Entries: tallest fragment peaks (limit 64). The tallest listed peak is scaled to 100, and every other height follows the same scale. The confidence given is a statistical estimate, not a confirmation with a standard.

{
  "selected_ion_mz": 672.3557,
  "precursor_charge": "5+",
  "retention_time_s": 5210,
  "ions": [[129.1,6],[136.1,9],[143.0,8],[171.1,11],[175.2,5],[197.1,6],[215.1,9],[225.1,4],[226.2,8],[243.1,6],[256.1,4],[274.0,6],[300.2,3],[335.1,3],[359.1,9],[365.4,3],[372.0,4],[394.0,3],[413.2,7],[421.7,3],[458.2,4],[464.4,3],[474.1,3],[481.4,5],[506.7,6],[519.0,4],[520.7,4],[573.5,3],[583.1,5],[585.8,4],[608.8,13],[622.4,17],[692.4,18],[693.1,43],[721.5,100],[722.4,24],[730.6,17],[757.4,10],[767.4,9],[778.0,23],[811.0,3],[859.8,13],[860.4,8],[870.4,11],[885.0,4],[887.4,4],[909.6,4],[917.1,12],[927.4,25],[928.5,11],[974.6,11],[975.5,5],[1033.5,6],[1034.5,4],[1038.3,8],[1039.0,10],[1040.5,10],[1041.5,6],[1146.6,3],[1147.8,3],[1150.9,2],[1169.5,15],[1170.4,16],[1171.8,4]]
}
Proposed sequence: GSELDRVLGLELGADDYLPKPFNDRELVAR (0.99)
Modified residues: none
Elemental formula: C148H237N41O48
Error: +1.7 ppm
Matched intensity: 57%
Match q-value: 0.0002
Peak annotations: imm(Y) 136.1; y1 175.2; b3-H2O 256.1; b3 274.0; a4 359.1; y4 458.2; a5 474.1; b10++ 520.7; y10++ 608.8; y18+++ 693.1; y12++ 721.5; y19+++ 730.6; b7 757.4; y13++ 778.0; b8 870.4; y15++ 917.1; b9 927.4; b9 isotope 928.5; y16++ 974.6; y18++ 1039.0; b10 1040.5; b10 isotope 1041.5; b11 1169.5

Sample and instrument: Proteins were proteolysed with trypsin. Instrument used: Orbitrap Fusion. Fragmentation used: HCD. MS2 resolution: low (0.5 m/z tolerance).